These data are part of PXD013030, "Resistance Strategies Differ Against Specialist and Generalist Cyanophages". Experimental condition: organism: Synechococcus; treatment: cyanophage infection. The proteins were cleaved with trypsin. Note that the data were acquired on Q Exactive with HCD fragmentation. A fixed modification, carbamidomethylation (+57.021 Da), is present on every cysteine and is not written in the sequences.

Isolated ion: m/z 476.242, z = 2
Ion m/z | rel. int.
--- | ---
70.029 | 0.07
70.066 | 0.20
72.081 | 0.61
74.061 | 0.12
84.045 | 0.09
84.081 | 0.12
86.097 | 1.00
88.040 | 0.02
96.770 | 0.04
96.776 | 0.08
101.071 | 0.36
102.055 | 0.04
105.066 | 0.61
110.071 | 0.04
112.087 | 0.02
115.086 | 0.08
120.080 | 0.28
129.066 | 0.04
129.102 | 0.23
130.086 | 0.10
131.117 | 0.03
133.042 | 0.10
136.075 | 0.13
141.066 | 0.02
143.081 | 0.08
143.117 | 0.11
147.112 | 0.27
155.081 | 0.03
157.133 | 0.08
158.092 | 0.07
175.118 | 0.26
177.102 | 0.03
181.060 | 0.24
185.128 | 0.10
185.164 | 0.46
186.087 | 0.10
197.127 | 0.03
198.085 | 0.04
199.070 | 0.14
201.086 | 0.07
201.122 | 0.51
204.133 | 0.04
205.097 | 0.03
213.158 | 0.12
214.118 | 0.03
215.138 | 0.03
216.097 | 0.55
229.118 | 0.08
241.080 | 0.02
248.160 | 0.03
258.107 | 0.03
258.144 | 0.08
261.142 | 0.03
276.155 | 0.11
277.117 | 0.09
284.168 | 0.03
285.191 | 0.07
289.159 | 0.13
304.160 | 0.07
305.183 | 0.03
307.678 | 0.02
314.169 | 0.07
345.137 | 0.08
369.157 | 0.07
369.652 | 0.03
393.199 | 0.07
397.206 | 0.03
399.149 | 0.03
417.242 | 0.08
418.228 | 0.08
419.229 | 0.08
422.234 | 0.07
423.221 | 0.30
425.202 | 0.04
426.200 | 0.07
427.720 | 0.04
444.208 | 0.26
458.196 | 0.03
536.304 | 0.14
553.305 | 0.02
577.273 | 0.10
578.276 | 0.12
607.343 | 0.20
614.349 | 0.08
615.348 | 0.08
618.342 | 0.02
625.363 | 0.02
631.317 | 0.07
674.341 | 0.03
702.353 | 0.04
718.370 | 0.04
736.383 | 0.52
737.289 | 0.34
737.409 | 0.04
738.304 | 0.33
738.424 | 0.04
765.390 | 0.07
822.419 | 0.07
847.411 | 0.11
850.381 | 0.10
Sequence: SQEAIFEK
Probability: 99%
Mods: none
Intensity explained: 39%
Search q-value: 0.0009
Observed mass: 950.469 Da
Peaks accounted for:
m/z 147.112: y1
m/z 276.155: y2
m/z 423.221: y3
m/z 536.304: y4
m/z 607.343: y5
m/z 736.383: y6
m/z 216.097: b2
m/z 345.137: b3
m/z 129.102: y1-H2O
m/z 130.086: y1-NH3
m/z 258.144: y2-H2O
m/z 718.370: y6-H2O
m/z 847.411: y7-NH3
m/z 198.085: b2-H2O
m/z 199.070: b2-NH3
m/z 399.149: b4-NH3
m/z 314.169: internal EAI
m/z 84.045: immonium E-H2O
m/z 84.081: immonium K-NH3
m/z 86.097: immonium L/I
m/z 101.071: immonium Q
m/z 102.055: immonium E
m/z 120.080: immonium F